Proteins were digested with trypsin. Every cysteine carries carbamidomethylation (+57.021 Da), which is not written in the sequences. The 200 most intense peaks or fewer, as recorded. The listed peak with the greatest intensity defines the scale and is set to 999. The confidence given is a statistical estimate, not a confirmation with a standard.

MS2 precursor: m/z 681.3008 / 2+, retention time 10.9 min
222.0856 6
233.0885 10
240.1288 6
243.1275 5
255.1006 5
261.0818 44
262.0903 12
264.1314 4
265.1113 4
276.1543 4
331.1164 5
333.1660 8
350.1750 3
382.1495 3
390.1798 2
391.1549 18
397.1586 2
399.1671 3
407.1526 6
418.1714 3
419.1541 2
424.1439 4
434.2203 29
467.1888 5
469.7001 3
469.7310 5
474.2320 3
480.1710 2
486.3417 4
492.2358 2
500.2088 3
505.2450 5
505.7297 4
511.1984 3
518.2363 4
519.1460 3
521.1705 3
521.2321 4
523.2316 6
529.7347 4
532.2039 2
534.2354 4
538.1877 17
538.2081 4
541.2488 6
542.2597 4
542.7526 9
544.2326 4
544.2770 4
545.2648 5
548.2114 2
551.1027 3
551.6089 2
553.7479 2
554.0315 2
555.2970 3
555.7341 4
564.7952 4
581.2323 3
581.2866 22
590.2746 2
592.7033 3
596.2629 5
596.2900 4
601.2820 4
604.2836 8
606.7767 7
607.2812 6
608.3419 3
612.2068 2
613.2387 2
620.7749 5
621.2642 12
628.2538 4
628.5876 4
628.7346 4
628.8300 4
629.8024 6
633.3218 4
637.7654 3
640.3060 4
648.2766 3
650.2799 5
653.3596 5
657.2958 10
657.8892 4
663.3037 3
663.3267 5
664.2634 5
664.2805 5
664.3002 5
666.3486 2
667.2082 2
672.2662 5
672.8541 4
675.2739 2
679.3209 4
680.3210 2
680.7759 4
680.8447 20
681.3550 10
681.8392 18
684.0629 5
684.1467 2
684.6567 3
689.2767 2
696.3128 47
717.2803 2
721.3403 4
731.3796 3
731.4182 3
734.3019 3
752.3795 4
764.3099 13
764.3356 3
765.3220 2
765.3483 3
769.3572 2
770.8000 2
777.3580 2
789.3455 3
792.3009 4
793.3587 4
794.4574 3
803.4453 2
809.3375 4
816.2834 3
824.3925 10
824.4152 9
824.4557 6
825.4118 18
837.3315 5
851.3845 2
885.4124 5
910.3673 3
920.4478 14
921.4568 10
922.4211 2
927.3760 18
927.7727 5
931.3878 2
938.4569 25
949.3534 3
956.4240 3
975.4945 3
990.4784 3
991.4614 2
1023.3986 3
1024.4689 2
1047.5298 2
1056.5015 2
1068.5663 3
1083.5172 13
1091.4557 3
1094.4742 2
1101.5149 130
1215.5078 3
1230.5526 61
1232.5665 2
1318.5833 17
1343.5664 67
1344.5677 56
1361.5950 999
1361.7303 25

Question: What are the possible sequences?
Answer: MEYNKDFTGEK [99%]

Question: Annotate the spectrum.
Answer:
276.1543 → y2
434.2203 → y4
581.2866 → y5
696.3128 → y6
938.4569 → y8
469.7310 → y8++
1101.5149 → y9
1230.5526 → y10
538.1877 → b4
391.1549 → b6++
606.7767 → y10-H2O++
521.1705 → b4-NH3
648.2766 → b5-H2O
382.1495 → b6-H2O++
910.3673 → b7-H2O
1361.5950 → parent
407.1526 → EYN internal
521.2321 → YNKD internal
607.2812 → y10-H2O++ 13C

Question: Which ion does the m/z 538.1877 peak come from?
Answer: At m/z 538.1877 the ion is b4, which denotes the first 4 residues (MEYN), charge 1+.

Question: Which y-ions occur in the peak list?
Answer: y2, y4, y5, y6, y8, y9 and y10.

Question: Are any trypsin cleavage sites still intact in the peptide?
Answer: n = 1; after K5.